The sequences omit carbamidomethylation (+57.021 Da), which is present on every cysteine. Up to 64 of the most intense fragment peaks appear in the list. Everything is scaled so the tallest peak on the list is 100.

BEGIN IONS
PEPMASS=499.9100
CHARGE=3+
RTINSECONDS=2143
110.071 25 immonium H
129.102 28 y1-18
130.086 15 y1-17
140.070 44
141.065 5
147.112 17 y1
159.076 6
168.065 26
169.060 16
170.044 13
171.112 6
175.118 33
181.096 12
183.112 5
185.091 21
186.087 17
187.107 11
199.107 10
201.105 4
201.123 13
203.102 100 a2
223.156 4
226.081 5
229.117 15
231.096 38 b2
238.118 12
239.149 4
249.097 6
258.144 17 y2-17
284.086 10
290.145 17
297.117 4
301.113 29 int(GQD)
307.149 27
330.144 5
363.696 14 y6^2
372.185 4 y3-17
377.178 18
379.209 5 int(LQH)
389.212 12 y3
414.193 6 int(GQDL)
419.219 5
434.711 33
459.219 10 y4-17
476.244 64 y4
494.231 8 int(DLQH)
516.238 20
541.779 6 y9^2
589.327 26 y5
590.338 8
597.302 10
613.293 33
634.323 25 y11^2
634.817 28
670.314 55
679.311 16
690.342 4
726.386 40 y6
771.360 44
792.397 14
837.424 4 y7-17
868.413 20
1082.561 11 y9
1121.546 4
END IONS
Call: TEGQDLQHISNQK - 0.99
PTMs: none; Precursor mass error: -9.2 ppm; Share of listed intensity explained: 43%; Precursor neutral mass: 1496.708 Da
Another precursor seems to contribute: MPTGPPEDR, 2+, precursor 500.23. Ions: 175.12 (y1) | 290.15 (y2) | 330.14 (b3) | 516.24 (y4) | 613.29 (y5) | 670.31 (y6) | 771.36 (y7) | 868.41 (y8)

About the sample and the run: The analysed material came from Homo sapiens. Ions fragmented via HCD.